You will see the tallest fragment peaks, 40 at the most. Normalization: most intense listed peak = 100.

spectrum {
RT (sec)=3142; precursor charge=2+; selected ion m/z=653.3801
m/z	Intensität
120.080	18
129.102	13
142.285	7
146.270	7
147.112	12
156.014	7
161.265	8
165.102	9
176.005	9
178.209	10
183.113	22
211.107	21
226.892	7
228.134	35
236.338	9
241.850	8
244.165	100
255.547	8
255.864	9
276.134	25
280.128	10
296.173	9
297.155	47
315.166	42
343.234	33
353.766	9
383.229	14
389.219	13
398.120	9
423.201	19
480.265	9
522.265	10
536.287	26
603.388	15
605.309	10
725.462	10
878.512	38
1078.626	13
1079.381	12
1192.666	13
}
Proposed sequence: INSIFQFLVPK
Confidence in the match: very strong
Next best: none in contention
Formula: C64H100N14O15
Calculated mass: 1304.7493 Da
Precursor mass error: -2.8 ppm
Bond coverage: 8 of 10
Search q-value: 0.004
Protein match: Phosphate transport regulator (Fjoh_2577, A5FGR1)
Position in protein: 3-13
Neutral mass: 1304.746 Da
Explained peaks: {"y1": 147.11, "y2": 244.17, "y3": 343.23, "y5": 603.39, "y7": 878.51, "y9": 1078.63, "y10": 1192.67, "b2": 228.13, "b3": 315.17, "y1-H2O": 129.10, "b2-NH3": 211.11, "b3-H2O": 297.16, "internal FQ": 276.13, "internal IFQ": 389.22, "internal FQF": 423.20, "internal IFQF": 536.29, "immonium F": 120.08}

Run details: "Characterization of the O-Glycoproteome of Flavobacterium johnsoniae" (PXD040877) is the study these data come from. Species of origin: Flavobacterium johnsoniae UW101. Recorded for this sample: strain: UW101; extract: SDS-PAGE gel bands, trypsin digest. Protease: trypsin. Measured on Orbitrap Fusion Lumos.